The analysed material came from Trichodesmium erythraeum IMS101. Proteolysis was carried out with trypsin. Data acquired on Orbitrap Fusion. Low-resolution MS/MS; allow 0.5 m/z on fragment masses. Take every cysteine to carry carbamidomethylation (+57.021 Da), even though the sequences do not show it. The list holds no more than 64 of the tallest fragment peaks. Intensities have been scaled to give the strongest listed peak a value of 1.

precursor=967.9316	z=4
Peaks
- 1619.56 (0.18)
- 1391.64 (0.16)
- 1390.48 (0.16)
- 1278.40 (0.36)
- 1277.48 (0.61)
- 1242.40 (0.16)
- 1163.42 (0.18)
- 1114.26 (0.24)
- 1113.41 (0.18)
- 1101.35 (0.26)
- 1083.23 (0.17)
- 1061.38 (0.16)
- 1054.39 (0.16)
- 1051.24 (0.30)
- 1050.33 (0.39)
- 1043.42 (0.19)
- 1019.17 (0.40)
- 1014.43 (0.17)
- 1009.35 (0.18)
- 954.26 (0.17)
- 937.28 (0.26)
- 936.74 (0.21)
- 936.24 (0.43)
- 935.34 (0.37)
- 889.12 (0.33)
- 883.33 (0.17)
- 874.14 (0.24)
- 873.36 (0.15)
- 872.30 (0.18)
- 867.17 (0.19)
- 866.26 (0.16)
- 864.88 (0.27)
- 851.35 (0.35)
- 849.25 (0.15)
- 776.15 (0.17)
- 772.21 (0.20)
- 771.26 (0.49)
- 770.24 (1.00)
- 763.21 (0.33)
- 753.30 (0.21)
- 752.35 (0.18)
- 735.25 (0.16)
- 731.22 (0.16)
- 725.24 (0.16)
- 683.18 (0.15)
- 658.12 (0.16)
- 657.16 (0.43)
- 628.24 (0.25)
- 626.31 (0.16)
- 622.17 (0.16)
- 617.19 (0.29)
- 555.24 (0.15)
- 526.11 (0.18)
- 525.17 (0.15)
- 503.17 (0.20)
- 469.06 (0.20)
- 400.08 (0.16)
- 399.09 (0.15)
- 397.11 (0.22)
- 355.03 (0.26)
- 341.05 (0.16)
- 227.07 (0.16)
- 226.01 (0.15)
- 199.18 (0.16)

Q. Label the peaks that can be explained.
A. b4²⁺ (199.18), b4 (397.11), y5 (525.17), b5 (526.11), y6 (626.31), b6 (657.16), b6+i (658.12), y7 (763.21), b7 (770.24), b7+i (771.26), b8-H2O (849.25), b8 (867.17), y16²⁺ (883.33), y9 (935.34), b9-H2O (936.24), b9 (954.26), b19-H2O²⁺ (1043.42), y10 (1050.33), y10+i (1051.24), b10 (1101.35), y11 (1163.42), y12 (1277.48), y12+i (1278.40), y13 (1390.48), y13+i (1391.64)

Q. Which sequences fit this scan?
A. GDSHEMLPSFFANSDNPQEFDLINIDGDHTYSGAK, 0.99

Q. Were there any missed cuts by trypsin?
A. None present.

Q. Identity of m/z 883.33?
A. The signal at m/z 883.33 corresponds to y16²⁺, namely the last 16 residues (FDLINIDGDHTYSGAK), charge 2+.

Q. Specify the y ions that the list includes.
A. y5, y6, y7, y9, y10, y11, y12, y13 and y16.

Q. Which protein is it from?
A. Glycosyl transferase, group 1 (Tery_2168, Q113C3), residues 722 to 756.